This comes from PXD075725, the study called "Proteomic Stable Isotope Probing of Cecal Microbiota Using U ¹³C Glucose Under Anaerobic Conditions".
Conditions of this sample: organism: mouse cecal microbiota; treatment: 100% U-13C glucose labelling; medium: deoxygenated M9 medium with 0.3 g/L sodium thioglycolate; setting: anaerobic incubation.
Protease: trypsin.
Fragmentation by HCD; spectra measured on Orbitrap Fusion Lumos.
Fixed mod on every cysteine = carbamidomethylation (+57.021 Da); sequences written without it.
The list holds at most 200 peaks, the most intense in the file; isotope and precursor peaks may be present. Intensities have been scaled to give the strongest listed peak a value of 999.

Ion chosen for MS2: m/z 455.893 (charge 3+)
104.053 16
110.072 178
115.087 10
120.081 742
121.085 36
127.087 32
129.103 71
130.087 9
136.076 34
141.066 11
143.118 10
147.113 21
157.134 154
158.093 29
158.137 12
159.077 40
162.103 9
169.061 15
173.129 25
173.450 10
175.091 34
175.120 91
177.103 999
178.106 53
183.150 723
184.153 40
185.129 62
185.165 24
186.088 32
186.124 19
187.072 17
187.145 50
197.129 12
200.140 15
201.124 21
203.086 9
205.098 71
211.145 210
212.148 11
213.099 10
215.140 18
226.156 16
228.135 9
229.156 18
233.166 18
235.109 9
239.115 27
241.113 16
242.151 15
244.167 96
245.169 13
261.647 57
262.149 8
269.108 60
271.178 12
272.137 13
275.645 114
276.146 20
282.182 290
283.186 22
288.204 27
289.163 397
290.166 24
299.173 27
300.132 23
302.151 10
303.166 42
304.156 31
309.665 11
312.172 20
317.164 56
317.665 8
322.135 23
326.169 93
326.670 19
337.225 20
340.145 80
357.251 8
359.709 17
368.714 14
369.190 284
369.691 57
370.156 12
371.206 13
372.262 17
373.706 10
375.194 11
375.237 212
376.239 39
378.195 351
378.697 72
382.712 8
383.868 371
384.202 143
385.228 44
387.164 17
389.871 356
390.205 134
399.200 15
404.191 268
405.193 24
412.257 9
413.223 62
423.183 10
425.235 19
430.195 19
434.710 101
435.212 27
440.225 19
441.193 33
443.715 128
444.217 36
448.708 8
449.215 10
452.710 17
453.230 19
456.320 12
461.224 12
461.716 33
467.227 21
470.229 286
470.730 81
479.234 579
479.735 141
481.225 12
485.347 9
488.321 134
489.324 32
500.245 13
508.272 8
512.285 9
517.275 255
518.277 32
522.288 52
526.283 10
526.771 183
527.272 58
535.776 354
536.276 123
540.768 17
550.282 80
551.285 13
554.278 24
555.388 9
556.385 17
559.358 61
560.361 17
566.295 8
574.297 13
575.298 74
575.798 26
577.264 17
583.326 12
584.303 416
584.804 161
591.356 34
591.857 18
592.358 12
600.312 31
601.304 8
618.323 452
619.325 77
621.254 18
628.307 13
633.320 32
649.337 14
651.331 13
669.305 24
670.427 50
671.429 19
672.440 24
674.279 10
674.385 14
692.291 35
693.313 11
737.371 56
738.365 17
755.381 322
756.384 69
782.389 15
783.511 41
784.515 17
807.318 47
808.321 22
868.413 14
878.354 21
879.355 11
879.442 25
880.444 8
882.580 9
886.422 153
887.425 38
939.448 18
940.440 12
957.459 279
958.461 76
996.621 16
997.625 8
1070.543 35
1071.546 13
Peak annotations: 120.081 imm F, 121.085 imm F M+1, 158.093 y1-NH3, 159.077 a2, 169.061 b2-H2O, 175.120 y1, 187.072 b2, 271.178 y2-NH3, 288.204 y2, 375.237 y3, 376.239 y3 M+1, 430.195 b4, 488.321 y4, 489.324 y4 M+1, 559.358 y5, 560.361 y5 M+1, 577.264 b5, 674.279 b6-H2O, 674.385 y6, 692.291 b6, 807.318 b7, 808.321 b7 M+1, 878.354 b8, 879.355 b8 M+1
Sequence: DAKDFDDALSIR
Estimated confidence: moderate
Competing matches: DAKDFDDALSLR - very low
Likely interfering peptide: ALGQNVINALKPK [z=3] - 147.113 y1, 185.129 b2, 242.151 b3, 244.167 y2, 372.262 y3, 485.347 y4, 556.385 y5, 583.326 b6, 670.427 y6, 783.511 y7, 882.580 y8, 996.621 y9